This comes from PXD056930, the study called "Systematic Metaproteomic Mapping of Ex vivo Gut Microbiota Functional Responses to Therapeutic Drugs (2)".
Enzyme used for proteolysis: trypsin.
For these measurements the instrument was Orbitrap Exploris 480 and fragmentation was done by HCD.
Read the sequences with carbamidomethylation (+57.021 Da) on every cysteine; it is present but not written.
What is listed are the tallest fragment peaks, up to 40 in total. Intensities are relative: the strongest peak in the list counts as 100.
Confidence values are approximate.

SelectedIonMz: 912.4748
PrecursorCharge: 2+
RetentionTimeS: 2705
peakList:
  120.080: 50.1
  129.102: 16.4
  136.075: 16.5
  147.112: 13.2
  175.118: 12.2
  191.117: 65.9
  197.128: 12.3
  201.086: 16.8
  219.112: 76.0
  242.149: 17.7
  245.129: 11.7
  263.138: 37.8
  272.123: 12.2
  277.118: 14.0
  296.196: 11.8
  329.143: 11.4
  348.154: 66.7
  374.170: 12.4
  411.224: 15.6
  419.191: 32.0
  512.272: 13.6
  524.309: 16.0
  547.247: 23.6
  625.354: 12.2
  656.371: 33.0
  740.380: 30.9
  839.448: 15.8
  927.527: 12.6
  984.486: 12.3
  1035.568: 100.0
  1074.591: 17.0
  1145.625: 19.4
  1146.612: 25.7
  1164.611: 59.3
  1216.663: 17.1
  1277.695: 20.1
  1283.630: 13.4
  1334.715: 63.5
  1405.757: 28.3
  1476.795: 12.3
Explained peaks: {"y9": 1035.57, "b2": 219.11, "b3": 348.15, "a2": 191.12, "y12": 1334.72, "y10": 1164.61, "imm. F": 120.08, "b4": 419.19, "y6": 740.38, "y13": 1405.76, "b6": 547.25, "y11": 1277.70, "internal AGI": 242.15, "internal EA": 201.09, "imm. Y": 136.08, "y1-H2O": 129.10, "y4": 524.31, "y7": 839.45, "y3": 411.22, "internal FE": 277.12, "internal PVVSE": 512.27, "y1": 147.11, "y14": 1476.80, "internal PV": 197.13, "internal EAA": 272.12, "internal PVVSEI": 625.35, "internal PVV": 296.20, "internal EAAG": 329.14}
Suggested sequence: AFEAAGIEPVVSEITYK 99%
Modifications: none
Elemental formula: C84H130N18O27
Theoretical neutral mass: 1822.9353 Da
Error: -0.1 ppm
Cleavages seen: 12 of 16
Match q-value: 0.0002